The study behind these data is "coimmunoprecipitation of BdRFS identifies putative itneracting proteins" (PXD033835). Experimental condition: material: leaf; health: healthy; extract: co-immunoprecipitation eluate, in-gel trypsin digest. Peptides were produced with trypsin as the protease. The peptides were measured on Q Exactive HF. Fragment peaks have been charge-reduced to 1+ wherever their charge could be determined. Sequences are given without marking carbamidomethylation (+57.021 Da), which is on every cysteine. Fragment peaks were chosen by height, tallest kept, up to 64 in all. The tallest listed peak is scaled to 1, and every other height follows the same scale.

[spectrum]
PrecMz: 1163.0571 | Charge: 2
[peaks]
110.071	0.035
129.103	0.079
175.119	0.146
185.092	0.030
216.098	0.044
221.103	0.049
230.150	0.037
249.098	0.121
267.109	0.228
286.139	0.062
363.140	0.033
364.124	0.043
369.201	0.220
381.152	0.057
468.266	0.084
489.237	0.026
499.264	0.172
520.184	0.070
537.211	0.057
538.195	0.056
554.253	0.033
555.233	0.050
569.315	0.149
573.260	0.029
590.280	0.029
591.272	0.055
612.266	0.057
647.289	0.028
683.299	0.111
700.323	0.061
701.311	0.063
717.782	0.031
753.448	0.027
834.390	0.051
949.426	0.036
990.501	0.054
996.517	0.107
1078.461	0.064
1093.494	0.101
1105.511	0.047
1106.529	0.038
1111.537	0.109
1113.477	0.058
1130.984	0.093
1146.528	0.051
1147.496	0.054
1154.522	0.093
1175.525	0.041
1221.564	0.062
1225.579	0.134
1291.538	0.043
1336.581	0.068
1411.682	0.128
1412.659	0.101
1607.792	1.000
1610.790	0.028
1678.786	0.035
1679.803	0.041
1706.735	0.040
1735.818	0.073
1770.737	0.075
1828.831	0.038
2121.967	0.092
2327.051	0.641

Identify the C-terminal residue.
Arginine (R)

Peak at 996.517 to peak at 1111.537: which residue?
A residue mass of 115.027, that of aspartate (D), matches the observed gap of 115.020.

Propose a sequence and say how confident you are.
TTTTNAGAPVWNDNEALTVGHR
Conf.: high, 90%
Alternatives: none

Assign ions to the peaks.
175.12 [y1], 369.20 [y3], 468.27 [y4], 569.32 [y5], 753.45 [y7], 996.52 [y9], 1111.54 [y10], 1225.58 [y11], 1411.68 [y12], 1607.79 [y14], 1735.82 [y16], 590.28 [b6], 647.29 [b7], 185.09 [b2-H2O], 286.14 [b3-H2O], 573.26 [b6-NH3], 700.32 [b8-H2O], 701.31 [b8-NH3], 216.10 [int. TN], 110.07 [immonium H]

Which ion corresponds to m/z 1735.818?
The ion y16 accounts for m/z 1735.818: the last 16 residues (GAPVWNDNEALTVGHR), charge 1+.

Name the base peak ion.
The m/z 1607.792 peak is y14, meaning the last 14 residues (PVWNDNEALTVGHR), charge 1+.

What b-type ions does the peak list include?
b6 and b7.

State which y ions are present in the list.
y1, y3, y4, y5, y7, y9, y10, y11, y12, y14 and y16.